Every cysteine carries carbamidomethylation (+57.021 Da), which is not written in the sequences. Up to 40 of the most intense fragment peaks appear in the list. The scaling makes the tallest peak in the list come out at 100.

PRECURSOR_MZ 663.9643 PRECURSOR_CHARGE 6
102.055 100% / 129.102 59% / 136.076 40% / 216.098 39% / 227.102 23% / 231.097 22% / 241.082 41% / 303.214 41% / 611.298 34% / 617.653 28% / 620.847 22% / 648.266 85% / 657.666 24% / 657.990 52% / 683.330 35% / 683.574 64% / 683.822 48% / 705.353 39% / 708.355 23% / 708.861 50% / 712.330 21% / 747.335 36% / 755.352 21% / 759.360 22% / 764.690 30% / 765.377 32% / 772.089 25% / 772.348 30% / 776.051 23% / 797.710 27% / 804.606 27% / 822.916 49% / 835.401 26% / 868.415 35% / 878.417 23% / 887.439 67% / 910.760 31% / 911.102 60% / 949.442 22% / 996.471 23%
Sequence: CKETEVEEEDPELVTCKHQCQQPQQYTEGDKR
ID confidence: high
Modifications: only the fixed ones
Molecular formula: C162H256N48O63S3
Calculated monoisotopic mass: 3977.7466 Da
Measured neutral mass: 3977.742 Da
Residues the ladder does not order: C1-E5, E7-D10, T15-Q22, P23-Q24, T27-D30, K31-R32
What each peak is: 303.21: y2 | 705.35: y6 | 868.42: y7 | 996.47: y8 | 611.30: y10++ | 764.69: y18+++ | 797.71: y19+++ | 835.40: y20+++ | 878.42: y21+++ | 910.76: y22+++ | 648.27: b5 | 747.34: b6 | 102.06: imm. E | 136.08: imm. Y | 911.10: y22+++ M+1

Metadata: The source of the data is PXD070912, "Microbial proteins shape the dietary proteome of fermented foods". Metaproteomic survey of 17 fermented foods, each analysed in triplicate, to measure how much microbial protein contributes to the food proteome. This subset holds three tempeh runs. Sample details: material: tempeh; extract: SDS lysate, S-Trap tryptic peptides. Proteolytic enzyme: trypsin. MS instrument: Orbitrap Exploris 480 | fragmentation: HCD.